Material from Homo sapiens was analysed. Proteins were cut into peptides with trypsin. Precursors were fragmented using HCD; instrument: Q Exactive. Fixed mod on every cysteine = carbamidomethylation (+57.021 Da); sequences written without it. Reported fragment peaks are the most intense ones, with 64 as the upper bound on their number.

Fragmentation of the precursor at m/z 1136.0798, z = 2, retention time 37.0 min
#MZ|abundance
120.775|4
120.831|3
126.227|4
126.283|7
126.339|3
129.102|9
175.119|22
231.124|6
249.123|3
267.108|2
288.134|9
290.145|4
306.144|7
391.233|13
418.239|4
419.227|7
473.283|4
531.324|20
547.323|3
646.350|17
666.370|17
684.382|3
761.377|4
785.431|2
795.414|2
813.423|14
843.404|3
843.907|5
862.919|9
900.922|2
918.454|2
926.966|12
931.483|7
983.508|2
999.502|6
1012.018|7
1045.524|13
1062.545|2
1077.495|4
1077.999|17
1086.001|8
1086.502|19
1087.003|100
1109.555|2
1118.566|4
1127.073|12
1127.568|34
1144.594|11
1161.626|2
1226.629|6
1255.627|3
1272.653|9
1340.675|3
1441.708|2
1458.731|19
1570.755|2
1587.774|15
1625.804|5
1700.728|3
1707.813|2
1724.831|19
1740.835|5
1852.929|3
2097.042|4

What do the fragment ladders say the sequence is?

At charge 2+, a precursor m/z of 1136.0798 gives a neutral mass of 2270.145 Da.

y fragments, read from the C-terminus, starting with one water and one proton (19.018):
y1 175.119: +156.101 = R
y2 290.145: +115.026 = D
y3 418.239: +128.094 = K
y4 531.324: +113.085 = L/I
y5 646.350: +115.026 = D
y6 761.377: +115.027 = D
y8 931.483: +170.106 = a mass that would fit A + V, or G + L/I
y9 1045.524: +114.041 = N
y10 1144.594: +99.070 = V
y11 1272.653: +128.059 = Q
y12 1458.731: +186.078 = W
y13 1587.774: +129.043 = E
y14 1724.831: +137.057 = H
y15 1852.929: +128.098 = K
The whole peptide (MH+) lies 418.22 above the last y ion, matching a gap that this step does not resolve

b series, reading in from the N-terminus, initial value a proton (1.007):
b2 249.123: +248.116 = a mass that would fit F + T
b3 306.144: +57.021 = G
b4 419.227: +113.083 = L/I
b5 547.323: +128.096 = K
b6 684.382: +137.059 = H
b7 813.423: +129.041 = E
b8 999.502: +186.079 = W
b9 1127.568: +128.066 = Q
b10 1226.629: +99.061 = V
b11 1340.675: +114.046 = N
b(n) 1625.804: +285.129 = a mass that would fit E + R, or V + W
b(n) 1740.835: +115.031 = D
b(n) 2097.042: +356.207 = a gap that this step does not resolve
Gap between the last b ion and the whole peptide (MH+, less water): 156.10 = R

That gives (248.116 Da)GLKHEWQVN(170.106 Da)DDLKDR; these steps do not settle the rest. L is written for L/I.

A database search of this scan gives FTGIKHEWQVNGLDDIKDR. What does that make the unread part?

FT weighs 248.116, for the gap of 248.116.
GL weighs 170.106, for the gap of 170.106.
The peptide's calculated mass is 2270.144 Da.

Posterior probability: 99%
Annotation: b9 (1127.568), y1 (175.119), y4 (531.324), y12 (1458.731), y14 (1724.831), y5 (646.350), b6-H2O (666.370), y13 (1587.774), b7 (813.423), y9 (1045.524), a4 (391.233), precursor-H2O 2+ (1127.073), y15 2+ (926.966), y10 (1144.594), y14 2+ (862.919), b3-H2O (288.134), y11 (1272.653), y17 2+ (1012.018), b3 (306.144), y8 (931.483), b4 (419.227), b8 (999.502), b10 (1226.629), b14 (1625.804), b15 (1740.835), y6 (761.377), b18 (2097.042), y3 (418.239), y2 (290.145), y11-NH3 (1255.627), y15 (1852.929), b6 (684.382), b5 (547.323), b11 (1340.675), b2 (249.123), y18 2+ (1062.545), b16-H2O 2+ (918.454), int. HE (267.108), y16 2+ (983.508), y14-NH3 (1707.813), a7 (785.431), b7-H2O (795.414), y13-NH3 (1570.755), b9-H2O (1109.555), y12-NH3 (1441.708)